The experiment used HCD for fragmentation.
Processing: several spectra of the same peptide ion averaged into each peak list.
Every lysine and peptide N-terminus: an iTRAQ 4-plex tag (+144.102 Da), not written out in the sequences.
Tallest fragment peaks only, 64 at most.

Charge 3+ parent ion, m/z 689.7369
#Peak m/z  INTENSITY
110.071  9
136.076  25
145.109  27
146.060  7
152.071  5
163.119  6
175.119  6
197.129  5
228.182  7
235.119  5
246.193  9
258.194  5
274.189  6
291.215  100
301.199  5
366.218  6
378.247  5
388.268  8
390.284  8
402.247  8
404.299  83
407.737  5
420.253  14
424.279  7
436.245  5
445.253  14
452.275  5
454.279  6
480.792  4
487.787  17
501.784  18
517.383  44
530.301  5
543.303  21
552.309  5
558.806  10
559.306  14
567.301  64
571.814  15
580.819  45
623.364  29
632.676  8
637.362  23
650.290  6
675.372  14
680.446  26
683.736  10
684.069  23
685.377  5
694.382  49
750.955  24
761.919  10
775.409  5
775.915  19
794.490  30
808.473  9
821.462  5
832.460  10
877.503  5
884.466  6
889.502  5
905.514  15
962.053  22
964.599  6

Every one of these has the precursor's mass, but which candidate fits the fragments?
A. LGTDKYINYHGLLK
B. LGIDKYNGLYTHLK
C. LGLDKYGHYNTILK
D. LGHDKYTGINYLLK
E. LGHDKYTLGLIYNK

D; LGHDKYTGINYLLK.

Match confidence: 0.99
Matched peaks: 291.22: y1 | 404.30: y2 | 567.30: b4 | 694.38: b10(2+) | 580.82: b8(2+) | 517.38: y3 | 794.49: y5 | 145.11: cleaved tag | 680.45: y4 | 136.08: Y immonium | 750.96: y10(2+) | 637.36: b9(2+) | 684.07: precursor-17(3+) | 543.30: b7-18(2+) | 775.92: b11(2+) | 501.78: b6(2+) | 905.51: y13(2+) | 571.81: b8-18(2+) | 420.25: b5(2+) | 832.46: b12(2+) | 683.74: precursor-18(3+) | 808.47: y11(2+) | 110.07: H immonium | 424.28: a3 | 964.60: y7 | 274.19: y1-17 | 452.28: b3 | 685.38: b10-18(2+) | 552.31: b7(2+) | 258.19: b1